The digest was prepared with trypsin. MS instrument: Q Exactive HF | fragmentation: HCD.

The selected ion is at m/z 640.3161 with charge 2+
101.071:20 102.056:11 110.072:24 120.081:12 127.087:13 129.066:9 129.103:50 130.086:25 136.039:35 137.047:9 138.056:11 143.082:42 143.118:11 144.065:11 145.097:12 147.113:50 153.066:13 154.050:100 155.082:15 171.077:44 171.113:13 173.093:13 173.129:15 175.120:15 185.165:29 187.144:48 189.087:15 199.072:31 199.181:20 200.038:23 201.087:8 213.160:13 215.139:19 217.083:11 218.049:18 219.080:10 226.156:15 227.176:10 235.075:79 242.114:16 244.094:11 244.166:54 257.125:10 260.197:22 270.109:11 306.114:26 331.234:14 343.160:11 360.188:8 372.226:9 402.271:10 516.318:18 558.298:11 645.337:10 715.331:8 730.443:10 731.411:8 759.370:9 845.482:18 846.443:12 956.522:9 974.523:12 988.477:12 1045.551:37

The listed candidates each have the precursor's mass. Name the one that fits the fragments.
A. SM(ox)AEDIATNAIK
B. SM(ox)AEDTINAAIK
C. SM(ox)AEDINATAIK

(B)

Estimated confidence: 99%
Peak labels: 102.056 [immonium E]; 129.103 [y1-18]; 130.086 [y1-17]; 147.113 [y1]; 171.077 [b2-64]; 235.075 [b2]; 242.114 [b3-64]; 257.125 [internal-NAA]; 260.197 [y2]; 306.114 [b3]; 331.234 [y3]; 402.271 [y4]; 516.318 [y5]; 730.443 [y7]; 845.482 [y8]; 974.523 [y9]; 1045.551 [y10]